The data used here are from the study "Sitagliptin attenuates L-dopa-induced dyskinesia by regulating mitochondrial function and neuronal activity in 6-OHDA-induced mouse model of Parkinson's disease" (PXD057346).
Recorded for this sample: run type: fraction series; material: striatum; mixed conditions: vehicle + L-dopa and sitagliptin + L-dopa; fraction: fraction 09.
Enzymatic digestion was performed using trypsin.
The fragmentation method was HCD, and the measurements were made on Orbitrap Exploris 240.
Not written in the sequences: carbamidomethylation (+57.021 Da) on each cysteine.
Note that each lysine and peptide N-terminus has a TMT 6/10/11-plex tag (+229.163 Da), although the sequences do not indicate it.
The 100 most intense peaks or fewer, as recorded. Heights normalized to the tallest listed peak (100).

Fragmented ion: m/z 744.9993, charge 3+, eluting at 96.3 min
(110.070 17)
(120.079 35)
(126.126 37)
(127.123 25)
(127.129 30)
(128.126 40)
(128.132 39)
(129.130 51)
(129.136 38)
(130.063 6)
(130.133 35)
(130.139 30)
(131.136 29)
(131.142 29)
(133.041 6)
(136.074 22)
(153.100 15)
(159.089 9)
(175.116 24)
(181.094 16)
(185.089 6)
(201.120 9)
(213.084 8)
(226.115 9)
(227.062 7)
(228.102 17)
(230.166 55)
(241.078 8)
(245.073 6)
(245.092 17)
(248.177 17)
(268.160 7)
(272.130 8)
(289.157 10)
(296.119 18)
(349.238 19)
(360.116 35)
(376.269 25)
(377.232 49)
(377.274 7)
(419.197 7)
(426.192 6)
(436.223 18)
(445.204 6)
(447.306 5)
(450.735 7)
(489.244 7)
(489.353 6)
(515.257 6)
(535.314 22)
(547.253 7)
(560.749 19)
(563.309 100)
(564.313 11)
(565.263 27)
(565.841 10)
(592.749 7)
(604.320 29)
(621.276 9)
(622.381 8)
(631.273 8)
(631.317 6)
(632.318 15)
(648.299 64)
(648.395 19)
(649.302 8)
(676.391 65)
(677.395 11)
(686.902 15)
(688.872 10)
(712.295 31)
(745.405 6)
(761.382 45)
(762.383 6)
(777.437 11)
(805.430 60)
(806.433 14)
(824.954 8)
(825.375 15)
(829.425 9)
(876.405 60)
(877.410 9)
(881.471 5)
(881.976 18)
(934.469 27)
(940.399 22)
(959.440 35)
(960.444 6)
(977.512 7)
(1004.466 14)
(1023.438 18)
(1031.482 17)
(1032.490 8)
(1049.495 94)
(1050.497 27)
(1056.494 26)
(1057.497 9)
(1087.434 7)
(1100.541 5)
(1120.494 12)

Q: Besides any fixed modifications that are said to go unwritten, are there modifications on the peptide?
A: Yes. To be listed: oxidation on M8 and oxidation on M11.

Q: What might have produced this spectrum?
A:
1. FWIEEDPM[Oxidation]DIM[Oxidation]EFNR, 99%

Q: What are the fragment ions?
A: {"175.116": "y_1 +R", "289.157": "y_2 +N", "436.223": "y_3 +F", "565.263": "y_4 +E", "712.295": "y_5 +M[Oxidation]", "825.375": "y_6 +I", "940.399": "y_7 +D", "1087.434": "y_8 +M[Oxidation]", "592.749": "y_9^2 +P", "377.232": "b_1 +F", "563.309": "b_2 +W", "676.391": "b_3 +I", "805.430": "b_4 +E", "934.469": "b_5 +E", "1049.495": "b_6 +D", "272.130": "y_2-NH3", "419.197": "y_3-NH3", "547.253": "y_4-H2O", "648.299": "y_5-CH4SO", "761.382": "y_6-CH4SO", "876.405": "y_7-CH4SO", "1023.438": "y_8-CH4SO", "1120.494": "y_9-CH4SO", "560.749": "y_9-CH4SO^2", "1031.482": "b_6-H2O", "349.238": "a_1", "535.314": "a_2", "648.395": "a_3", "777.437": "a_4", "360.116": "internal-DPM[Oxidation]", "120.079": "imm. F", "159.089": "imm. W", "230.166": "cleaved tag", "126.126": "reporter", "127.123": "reporter", "127.129": "reporter", "128.126": "reporter", "128.132": "reporter", "129.130": "reporter", "129.136": "reporter", "130.133": "reporter", "130.139": "reporter", "131.136": "reporter", "131.142": "reporter", "564.313": "b_2 isotope", "649.302": "y_5-CH4SO isotope", "677.395": "b_3 isotope", "762.383": "y_6-CH4SO isotope", "806.433": "b_4 isotope", "877.410": "y_7-CH4SO isotope", "1032.490": "b_6-H2O isotope", "1050.497": "b_6 isotope"}